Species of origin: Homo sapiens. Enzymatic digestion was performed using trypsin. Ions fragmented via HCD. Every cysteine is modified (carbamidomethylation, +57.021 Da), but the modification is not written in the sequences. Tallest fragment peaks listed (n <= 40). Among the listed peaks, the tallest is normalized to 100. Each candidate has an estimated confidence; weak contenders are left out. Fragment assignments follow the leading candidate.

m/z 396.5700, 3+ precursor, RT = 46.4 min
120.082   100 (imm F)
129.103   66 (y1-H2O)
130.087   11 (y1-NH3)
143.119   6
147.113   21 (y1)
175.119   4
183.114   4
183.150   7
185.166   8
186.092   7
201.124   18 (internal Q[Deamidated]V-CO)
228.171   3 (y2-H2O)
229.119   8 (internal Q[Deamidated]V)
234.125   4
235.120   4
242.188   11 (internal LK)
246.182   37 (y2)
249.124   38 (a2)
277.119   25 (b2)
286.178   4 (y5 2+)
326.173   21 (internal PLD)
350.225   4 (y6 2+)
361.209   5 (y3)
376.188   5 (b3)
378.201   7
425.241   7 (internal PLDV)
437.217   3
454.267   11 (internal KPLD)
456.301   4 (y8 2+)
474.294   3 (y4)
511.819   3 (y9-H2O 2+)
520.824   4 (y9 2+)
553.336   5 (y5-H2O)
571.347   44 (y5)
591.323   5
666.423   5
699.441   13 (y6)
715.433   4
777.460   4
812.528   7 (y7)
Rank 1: FQ[Deamidated]VLKPLDVK (90%)
Molecular formula: C57H94N12O15; Intensity explained: 87%; Taxon: Homo sapiens; Observed mass: 1186.688 Da; Residues whose order the peaks leave open: none